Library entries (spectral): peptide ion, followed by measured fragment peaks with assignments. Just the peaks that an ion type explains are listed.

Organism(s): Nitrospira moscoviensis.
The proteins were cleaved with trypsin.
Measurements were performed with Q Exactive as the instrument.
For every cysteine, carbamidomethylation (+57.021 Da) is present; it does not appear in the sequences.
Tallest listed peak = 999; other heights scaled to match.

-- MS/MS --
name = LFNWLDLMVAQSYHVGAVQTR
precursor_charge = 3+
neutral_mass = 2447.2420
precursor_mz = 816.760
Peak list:
175.120 331 "y1"; 201.124 248 "LD-CO internal"; 229.119 358 "LD internal"; 233.165 896 "a2";
261.160 586 "b2"; 262.120 291 "FN internal"; 273.135 523 "NW-CO internal"; 301.131 285 "NW internal";
342.204 227 "LDL internal"; 360.159 272 "DLM internal"; 375.204 441 "b3"; 404.227 146 "y3";
414.213 161 "NWL internal"; 415.197 140 "WLD internal"; 434.244 138 "y8 2+"; 459.227 140 "DLMV internal";
614.322 155 "y6-NH3"; 631.354 999 "y6"; 708.375 182 "y13 2+"; 730.423 540 "y7";
773.898 129 "y14 2+"; 774.398 138 "y14 2+ M+1"; 867.481 559 "y8"; 944.494 148 "y17 2+";
1030.549 322 "y9"; 1117.578 543 "y10"; 1245.635 343 "y11"; 1316.677 675 "y12";
1415.738 326 "y13"
Estimated confidence: almost certain

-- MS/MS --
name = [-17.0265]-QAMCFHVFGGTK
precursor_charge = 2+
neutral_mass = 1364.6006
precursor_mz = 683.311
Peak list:
101.072 242 "imm Q"; 104.053 261 "imm M"; 110.072 501 "imm H"; 120.081 999 "imm F";
129.103 583 "y1-H2O"; 130.087 257 "y1-NH3"; 133.043 364 "imm C(cam)"; 147.113 327 "y1";
155.082 117 "a2"; 159.078 132 "GT internal"; 314.117 160 "b3"; 362.204 211 "y4";
509.273 299 "y5"; 608.341 172 "y6"; 745.400 188 "y7"; 758.277 215 "b6";
857.345 124 "b7"
Estimated confidence: almost certain

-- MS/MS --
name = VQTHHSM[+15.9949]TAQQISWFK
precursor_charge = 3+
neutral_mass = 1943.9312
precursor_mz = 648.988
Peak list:
147.113 525 "y1"; 159.092 859 "imm W"; 211.106 354 "b2-NH3"; 225.099 132 "HS internal";
228.135 665 "b2"; 239.114 423 "TH internal"; 246.127 142 "SW-CO internal"; 274.119 405 "SW internal";
276.172 245 "y2-H2O"; 294.182 999 "y2"; 376.175 231 "THH internal"; 460.704 284 "b8-H2O 2+";
469.714 135 "b8 2+"; 480.265 421 "y3"; 567.295 872 "y4"; 603.303 156 "b5";
680.382 402 "y5"; 791.410 304 "y6-NH3"; 808.442 208 "y6"; 919.474 304 "y7-NH3";
936.498 224 "y7"; 1007.533 175 "y8"
Estimated confidence: almost certain